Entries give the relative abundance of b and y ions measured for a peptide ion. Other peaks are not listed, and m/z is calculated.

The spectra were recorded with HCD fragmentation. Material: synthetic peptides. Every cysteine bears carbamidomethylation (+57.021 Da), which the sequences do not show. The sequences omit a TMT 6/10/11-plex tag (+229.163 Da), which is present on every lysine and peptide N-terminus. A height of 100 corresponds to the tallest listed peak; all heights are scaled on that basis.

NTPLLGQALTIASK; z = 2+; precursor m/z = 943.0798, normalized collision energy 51
344.213, 100 = b1;
376.276, 17 = y1;
445.261, 53 = b2;
463.308, 15 = y2;
534.345, 14 = y3;
542.314, 4 = b3;
647.429, 5 = y4;
655.398, 31 = b4;
748.477, 3 = y5;
768.482, 8 = b5;
825.503, 6 = b6;
953.562, 4 = b7;
1024.599, 2 = b8

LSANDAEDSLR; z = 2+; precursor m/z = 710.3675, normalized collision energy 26
175.119, 33 = y1;
288.203, 4 = y2;
343.254, 38 = b1;
375.235, 100 = y3;
430.286, 12 = b2;
490.262, 23 = y4;
501.323, 9 = b3;
615.366, 6 = b4;
690.342, 84 = y6;
730.393, 94 = b5;
801.430, 13 = b6;
805.369, 6 = y7;
919.412, 6 = y8;
930.473, 25 = b7;
990.449, 11 = y9;
1045.500, 87 = b8;
1077.481, 50 = y10;
1132.532, 18 = b9;
1245.616, 15 = b10

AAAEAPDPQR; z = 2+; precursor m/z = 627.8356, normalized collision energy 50
175.119, 67 = y1;
301.207, 33 = b1;
303.178, 6 = y2;
372.244, 37 = b2;
400.230, 100 = y3;
443.282, 28 = b3;
572.324, 41 = b4;
612.310, 1 = y5;
643.361, 12 = b5;
683.347, 1 = y6;
855.441, 4 = b7

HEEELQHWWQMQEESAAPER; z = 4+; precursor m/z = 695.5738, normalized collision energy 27
175.119, 11 = y1;
201.111, 10 = y3 2+;
236.629, 4 = y4 2+;
304.162, 2 = y2;
313.161, 4 = b3 2+;
315.664, 4 = y6 2+;
367.229, 1 = b1;
377.682, 4 = b4 2+;
401.214, 60 = y3;
434.224, 2 = b5 2+;
440.217, 2 = b8 3+;
472.251, 50 = y4;
496.272, 1 = b2;
498.253, 3 = b6 2+;
502.244, 4 = b9 3+;
508.736, 2 = y9 2+;
543.289, 46 = y5;
544.930, 28 = b10 3+;
566.783, 17 = b7 2+;
574.256, 2 = y10 2+;
588.610, 7 = b11 3+;
625.314, 3 = b3;
630.321, 71 = y6;
659.823, 29 = b8 2+;
674.311, 15 = b13 3+;
752.862, 50 = b9 2+;
754.357, 5 = b4;
759.363, 38 = y7;
816.891, 100 = b10 2+;
867.441, 2 = b5;
882.412, 41 = b11 2+;
888.406, 31 = y8;
946.441, 33 = b12 2+;
995.500, 5 = b6;
1010.962, 15 = b13 2+;
1016.464, 6 = y9;
1075.484, 2 = b14 2+;
1132.558, 4 = b7

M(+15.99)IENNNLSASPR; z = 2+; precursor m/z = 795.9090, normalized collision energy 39
175.119, 66 = y1;
272.172, 100 = y2;
359.204, 52 = y3;
377.206, 73 = b1;
430.241, 36 = y4;
490.290, 27 = b2;
517.273, 48 = y5;
619.332, 25 = b3;
630.357, 34 = y6;
733.375, 14 = b4;
744.400, 39 = y7;
847.418, 11 = b5;
858.443, 34 = y8;
961.461, 20 = b6;
972.486, 100 = y9;
1101.528, 80 = y10;
1214.612, 82 = y11

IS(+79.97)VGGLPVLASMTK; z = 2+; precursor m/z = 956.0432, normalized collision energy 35
343.254, 50 = b1;
376.276, 44 = y1;
477.323, 37 = y2;
510.253, 12 = b2;
608.364, 14 = y3;
666.343, 6 = b4;
695.396, 38 = y4;
723.364, 12 = b5;
766.433, 34 = y5;
836.448, 24 = b6;
879.517, 30 = y6;
1075.638, 100 = y8;
1145.653, 5 = b9;
1188.722, 7 = y9;
1245.744, 14 = y10;
1302.765, 31 = y11;
1401.834, 10 = y12